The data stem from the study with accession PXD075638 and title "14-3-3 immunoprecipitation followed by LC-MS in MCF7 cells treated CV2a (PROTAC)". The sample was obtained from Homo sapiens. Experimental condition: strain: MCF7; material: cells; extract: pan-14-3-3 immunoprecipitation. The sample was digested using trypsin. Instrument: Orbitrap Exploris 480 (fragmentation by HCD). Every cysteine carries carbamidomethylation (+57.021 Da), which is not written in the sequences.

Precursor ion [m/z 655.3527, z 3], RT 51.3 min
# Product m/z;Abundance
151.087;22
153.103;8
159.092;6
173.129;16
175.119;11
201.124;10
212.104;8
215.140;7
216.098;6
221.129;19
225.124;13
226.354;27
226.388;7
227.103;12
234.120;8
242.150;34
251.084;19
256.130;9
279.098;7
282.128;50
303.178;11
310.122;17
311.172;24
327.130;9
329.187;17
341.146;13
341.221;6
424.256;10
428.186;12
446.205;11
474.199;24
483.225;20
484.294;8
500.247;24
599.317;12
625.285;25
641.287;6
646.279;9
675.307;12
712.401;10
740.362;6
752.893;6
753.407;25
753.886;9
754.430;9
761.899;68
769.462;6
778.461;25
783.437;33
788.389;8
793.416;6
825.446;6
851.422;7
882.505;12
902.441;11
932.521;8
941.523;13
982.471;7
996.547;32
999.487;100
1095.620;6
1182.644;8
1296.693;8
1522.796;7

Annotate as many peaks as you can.
- 225.124: b2-NH3
- 242.150: b2
- 311.172: b3-H2O
- 329.187: b3
- 341.146: int. PEN
- 424.256: b4-H2O
- 484.294: y4
- 599.317: y5
- 641.287: int. PENSVN
- 712.401: y6
- 752.893: y14-H2O^2+
- 761.899: y14^2+
- 783.437: y7
- 851.422: b8-H2O
- 882.505: y8
- 996.547: y9
- 1095.620: y10
- 1182.644: y11
- 1296.693: y12
- 1522.796: y14

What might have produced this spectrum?
IQSIPENSVNVAIDHLSK 99%

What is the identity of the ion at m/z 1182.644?
m/z 1182.644 corresponds to y11, i.e. the last 11 residues (SVNVAIDHLSK), charge 1+.

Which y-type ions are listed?
y4, y5, y6, y7, y8, y9, y10, y11, y12 and y14.

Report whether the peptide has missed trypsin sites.
No missed cleavages.